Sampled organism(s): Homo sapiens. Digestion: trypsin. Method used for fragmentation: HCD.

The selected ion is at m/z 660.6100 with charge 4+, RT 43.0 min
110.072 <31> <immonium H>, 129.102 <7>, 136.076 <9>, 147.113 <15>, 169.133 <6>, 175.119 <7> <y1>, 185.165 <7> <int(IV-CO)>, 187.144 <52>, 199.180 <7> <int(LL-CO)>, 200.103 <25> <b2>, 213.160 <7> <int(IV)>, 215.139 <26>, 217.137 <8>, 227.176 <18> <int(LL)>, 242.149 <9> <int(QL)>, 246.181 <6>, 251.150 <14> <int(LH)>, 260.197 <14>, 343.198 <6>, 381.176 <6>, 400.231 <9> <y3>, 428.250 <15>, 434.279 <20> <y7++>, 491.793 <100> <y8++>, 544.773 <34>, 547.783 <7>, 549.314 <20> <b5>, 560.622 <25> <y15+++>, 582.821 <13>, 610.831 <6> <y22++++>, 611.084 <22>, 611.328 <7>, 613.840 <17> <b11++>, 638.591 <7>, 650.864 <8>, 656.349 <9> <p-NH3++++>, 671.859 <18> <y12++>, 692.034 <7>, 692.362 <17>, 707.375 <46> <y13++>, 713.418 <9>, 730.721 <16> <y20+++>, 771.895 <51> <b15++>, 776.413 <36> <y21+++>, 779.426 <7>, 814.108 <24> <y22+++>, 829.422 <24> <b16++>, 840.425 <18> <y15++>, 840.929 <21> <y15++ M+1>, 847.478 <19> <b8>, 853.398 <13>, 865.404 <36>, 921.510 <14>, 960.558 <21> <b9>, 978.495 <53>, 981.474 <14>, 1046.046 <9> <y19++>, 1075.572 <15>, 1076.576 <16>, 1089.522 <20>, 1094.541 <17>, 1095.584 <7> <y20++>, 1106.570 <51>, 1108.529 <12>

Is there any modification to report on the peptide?
No, none to report.

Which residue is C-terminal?
It is arginine (R).

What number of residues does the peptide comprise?
Length: 24 residues.

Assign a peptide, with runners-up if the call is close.
AQLHVQGLLHEAGSTDDRIVVPQR, probability 90%